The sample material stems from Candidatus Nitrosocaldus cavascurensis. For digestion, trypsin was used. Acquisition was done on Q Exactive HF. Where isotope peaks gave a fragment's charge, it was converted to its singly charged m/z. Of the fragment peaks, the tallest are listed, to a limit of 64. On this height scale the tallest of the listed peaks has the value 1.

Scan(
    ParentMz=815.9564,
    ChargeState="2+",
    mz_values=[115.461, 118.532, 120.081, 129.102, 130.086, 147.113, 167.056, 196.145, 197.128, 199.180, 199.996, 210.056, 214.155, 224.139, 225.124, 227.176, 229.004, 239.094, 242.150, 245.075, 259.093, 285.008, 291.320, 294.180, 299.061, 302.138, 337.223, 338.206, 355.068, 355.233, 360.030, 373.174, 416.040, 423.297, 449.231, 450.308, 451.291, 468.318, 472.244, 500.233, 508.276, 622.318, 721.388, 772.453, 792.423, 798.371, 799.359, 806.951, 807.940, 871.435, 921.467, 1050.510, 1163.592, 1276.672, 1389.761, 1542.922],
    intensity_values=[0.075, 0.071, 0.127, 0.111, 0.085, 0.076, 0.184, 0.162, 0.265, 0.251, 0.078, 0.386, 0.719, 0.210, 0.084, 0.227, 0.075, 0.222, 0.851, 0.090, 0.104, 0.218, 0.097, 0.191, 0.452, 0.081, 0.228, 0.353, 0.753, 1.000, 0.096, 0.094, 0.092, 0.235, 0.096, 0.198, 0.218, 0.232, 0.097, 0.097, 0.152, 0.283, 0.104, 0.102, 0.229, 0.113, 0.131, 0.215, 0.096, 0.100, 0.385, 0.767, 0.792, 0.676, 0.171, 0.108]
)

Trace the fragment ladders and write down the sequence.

The neutral mass of the precursor (m/z 815.9564, 2+) is 1629.898 Da.

Start at 19.018 (water plus a proton) and follow the y series from the C-terminus:
y1 147.113: +128.095 = K
y2 294.180: +147.067 = F
y4 508.276: +214.096 = a gap that may be D + V (this step gives no order)
y5 622.318: +114.042 = N
y6 721.388: +99.070 = V
y7 792.423: +71.035 = A
y8 921.467: +129.044 = E
y9 1050.510: +129.043 = E
y10 1163.592: +113.082 = L/I
y11 1276.672: +113.080 = L/I
y12 1389.761: +113.089 = L/I
Gap from the last y ion to MH+: 241.14 = a gap that may be L/I + Q (this step gives no order)

Stepping through the b ions from the N-terminus, beginning from a proton (1.007):
b2 242.150: +241.143 = a gap that may be L/I + Q (this step gives no order)
b3 355.233: +113.083 = L/I
b4 468.318: +113.085 = L/I

That gives [gap 241.143]LLLEEAVN[gap 214.096]FK; these steps do not settle the rest. Leu and Ile weigh the same, so both are written L.

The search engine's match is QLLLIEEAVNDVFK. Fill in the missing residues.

QL weighs 241.143, for the gap of 241.143.
DV weighs 214.095, for the gap of 214.096.
Whole peptide: calculated 1629.898 Da, measured 1629.898.

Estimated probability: 0.99
Identified fragments: {"Imm-F": 120.081, "y1-H2O": 129.102, "y1-NH3": 130.086, "y1": 147.113, "int LL-CO": 199.180, "a2": 214.155, "b2-H2O": 224.139, "b2-NH3": 225.124, "int LL": 227.176, "b2": 242.150, "int EE": 259.093, "y2": 294.180, "b3-H2O": 337.223, "b3-NH3": 338.206, "b3": 355.233, "b4-H2O": 450.308, "b4-NH3": 451.291, "b4": 468.318, "y4": 508.276, "y5": 622.318, "y6": 721.388, "y7": 792.423, "p-H2O^2+": 806.951, "y8": 921.467, "y9": 1050.510, "y10": 1163.592, "y11": 1276.672, "y12": 1389.761}